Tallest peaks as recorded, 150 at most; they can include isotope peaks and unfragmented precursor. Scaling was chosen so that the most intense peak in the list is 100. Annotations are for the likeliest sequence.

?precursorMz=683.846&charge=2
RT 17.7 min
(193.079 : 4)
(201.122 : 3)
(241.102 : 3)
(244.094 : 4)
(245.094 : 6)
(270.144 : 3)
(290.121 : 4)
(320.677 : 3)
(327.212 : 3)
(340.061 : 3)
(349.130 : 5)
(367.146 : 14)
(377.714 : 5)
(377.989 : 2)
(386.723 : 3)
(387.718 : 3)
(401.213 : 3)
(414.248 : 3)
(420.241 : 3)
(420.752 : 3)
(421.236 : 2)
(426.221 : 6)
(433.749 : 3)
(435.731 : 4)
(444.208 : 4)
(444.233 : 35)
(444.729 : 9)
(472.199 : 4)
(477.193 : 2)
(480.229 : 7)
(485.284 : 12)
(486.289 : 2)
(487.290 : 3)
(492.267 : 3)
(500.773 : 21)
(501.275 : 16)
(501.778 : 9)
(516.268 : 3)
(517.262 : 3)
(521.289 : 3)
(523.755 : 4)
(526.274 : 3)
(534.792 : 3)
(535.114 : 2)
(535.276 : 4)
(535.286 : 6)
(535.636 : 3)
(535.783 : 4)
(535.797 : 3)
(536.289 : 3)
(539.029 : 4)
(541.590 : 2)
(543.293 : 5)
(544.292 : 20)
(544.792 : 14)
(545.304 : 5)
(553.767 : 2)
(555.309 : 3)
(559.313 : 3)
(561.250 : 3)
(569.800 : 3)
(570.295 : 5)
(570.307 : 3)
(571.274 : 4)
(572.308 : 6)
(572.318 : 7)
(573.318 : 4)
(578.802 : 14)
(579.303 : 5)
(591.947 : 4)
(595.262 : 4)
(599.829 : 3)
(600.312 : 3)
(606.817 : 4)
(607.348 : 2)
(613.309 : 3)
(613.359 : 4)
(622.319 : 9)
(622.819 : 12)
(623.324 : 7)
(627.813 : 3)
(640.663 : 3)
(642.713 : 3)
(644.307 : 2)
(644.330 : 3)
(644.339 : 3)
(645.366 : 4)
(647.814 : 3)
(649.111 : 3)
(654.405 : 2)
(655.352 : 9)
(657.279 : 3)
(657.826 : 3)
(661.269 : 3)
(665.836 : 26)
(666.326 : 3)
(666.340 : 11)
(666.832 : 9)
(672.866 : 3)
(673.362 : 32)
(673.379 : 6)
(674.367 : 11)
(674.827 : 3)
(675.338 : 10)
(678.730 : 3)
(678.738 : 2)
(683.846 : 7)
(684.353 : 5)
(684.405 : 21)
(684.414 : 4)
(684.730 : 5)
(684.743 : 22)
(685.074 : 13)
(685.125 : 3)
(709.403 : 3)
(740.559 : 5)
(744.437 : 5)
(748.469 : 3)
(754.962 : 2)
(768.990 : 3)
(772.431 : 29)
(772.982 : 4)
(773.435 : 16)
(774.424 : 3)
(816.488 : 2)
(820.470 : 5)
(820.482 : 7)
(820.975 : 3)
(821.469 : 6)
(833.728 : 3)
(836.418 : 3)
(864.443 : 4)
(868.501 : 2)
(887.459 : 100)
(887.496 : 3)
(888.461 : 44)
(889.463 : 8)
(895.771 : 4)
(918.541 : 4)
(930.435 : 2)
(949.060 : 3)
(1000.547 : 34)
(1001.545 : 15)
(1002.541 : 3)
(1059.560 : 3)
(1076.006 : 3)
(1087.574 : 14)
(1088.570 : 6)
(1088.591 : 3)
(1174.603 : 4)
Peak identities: 193.08 y2 +SS | 367.15 y4 +SS | 480.23 y5 +L | 595.26 y6 +D | 327.21 b3 +RGL | 414.25 b4 +S | 485.28 b5 +A | 572.32 b6 +S | 673.36 b7 +T | 772.43 b8 +V | 386.72 b8 2+ | 887.46 b9 +D | 444.23 b9 2+ | 1000.55 b10 +L | 500.77 b10 2+ | 1087.57 b11 +S | 544.29 b11 2+ | 1174.60 b12 +S | 349.13 y4-H2O | 655.35 b7-H2O | 377.71 b8-H2O 2+ | 492.27 b10-NH3 2+ | 535.29 b11-H2O 2+ | 578.80 b12-H2O 2+ | 622.32 b13-H2O 2+ | 622.82 b13-NH3 2+ | 645.37 a7 | 744.44 a8 | 674.83 precursor-H2O 2+ | 675.34 precursor-NH3 2+ | 683.85 precursor 2+ | 201.12 internal LS | 486.29 b5 M+1 | 501.28 b10 2+ M+1 | 501.78 b10 2+ M+2 | 535.78 b11-H2O 2+ M+1 | 536.29 b11-H2O 2+ M+2 | 544.79 b11 2+ M+1 | 573.32 b6 M+1 | 579.30 b12-H2O 2+ M+1 | 623.32 b13-NH3 2+ M+1 | 674.37 b7 M+1 | 684.35 precursor 2+ M+1 | 773.44 b8 M+1 | 888.46 b9 M+1 | 889.46 b9 M+2 | 1001.55 b10 M+1 | 1002.54 b10 M+2 | 1088.57 b11 M+1
Proposed sequence: RGLSASTVDLSSSS
Conf.: 99%
Monoisotopic mass: 1365.6736 Da; Matched intensity: 59%; Cleavages seen: 10 of 13; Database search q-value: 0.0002; Source protein: Kinesin light chain 4 (Klc4, Q9DBS5); Protein positions: 606-619; Protein's organism: Mus musculus

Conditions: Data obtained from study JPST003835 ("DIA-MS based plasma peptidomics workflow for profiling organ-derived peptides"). The specimen is from Mus musculus. Sample details: material: kidney; extract: endogenous peptide extract. The peptides were analyzed without enzymatic digestion. The data come from timsTOF HT.